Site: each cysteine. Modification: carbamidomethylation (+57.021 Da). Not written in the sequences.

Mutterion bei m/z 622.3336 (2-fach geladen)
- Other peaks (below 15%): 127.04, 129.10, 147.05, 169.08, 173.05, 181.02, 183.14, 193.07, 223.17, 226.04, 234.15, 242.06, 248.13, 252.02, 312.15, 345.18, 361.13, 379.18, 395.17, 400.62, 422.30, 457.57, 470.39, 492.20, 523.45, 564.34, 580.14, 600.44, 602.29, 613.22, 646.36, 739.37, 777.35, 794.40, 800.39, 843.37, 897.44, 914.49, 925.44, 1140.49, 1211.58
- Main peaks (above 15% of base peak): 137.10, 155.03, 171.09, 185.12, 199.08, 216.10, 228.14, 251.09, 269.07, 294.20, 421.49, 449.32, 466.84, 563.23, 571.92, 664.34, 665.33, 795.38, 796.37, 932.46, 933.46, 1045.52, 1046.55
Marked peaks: 171.09 -> a2+ | 181.02 -> b2-H2O+ | 185.12 -> y1+ | 199.08 -> b2+ | 242.06 -> y2+ | 294.20 -> b3-H2O+ | 312.15 -> b3+ | 361.13 -> y3-H2O+ | 379.18 -> y3+ | 449.32 -> b4+ | 466.84 -> y8++ | 492.20 -> y4+ | 523.45 -> y9++ | 563.23 -> y5+ | 564.34 -> y5+ isotope | 571.92 -> y10++ | 580.14 -> b5+ | 613.22 -> prec-H2O++ | 646.36 -> y6-H2O+ | 664.34 -> y6+ | 665.33 -> y6+ isotope | 777.35 -> y7-H2O+ | 795.38 -> y7+ | 796.37 -> y7+ isotope | 914.49 -> y8-H2O+ | 932.46 -> y8+ | 933.46 -> y8+ isotope | 1045.52 -> y9+ | 1046.55 -> y9+ isotope
Rank 1: TPLHMTALHGR[Label:13C(6)15N(4)] - 99%
Modifications: a heavy SILAC label on R11; Molecular formula: C47[13C]6H88N14[15N]4O14S; Monoisotopic mass: 1242.6531 Da; Mass error: -0.3 ppm; Source protein: Serine/threonine-protein phosphatase 6 regulatory ankyrin repeat subunit A (ANKRD28, O15084); Taxon: Homo sapiens; Order taken from the database: none

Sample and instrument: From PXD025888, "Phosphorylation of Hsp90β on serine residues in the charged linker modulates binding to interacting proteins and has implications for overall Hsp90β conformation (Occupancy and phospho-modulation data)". The sample is from Homo sapiens. These spectra were measured on Orbitrap Fusion. The fragment scans are low resolution (about ±0.5 m/z).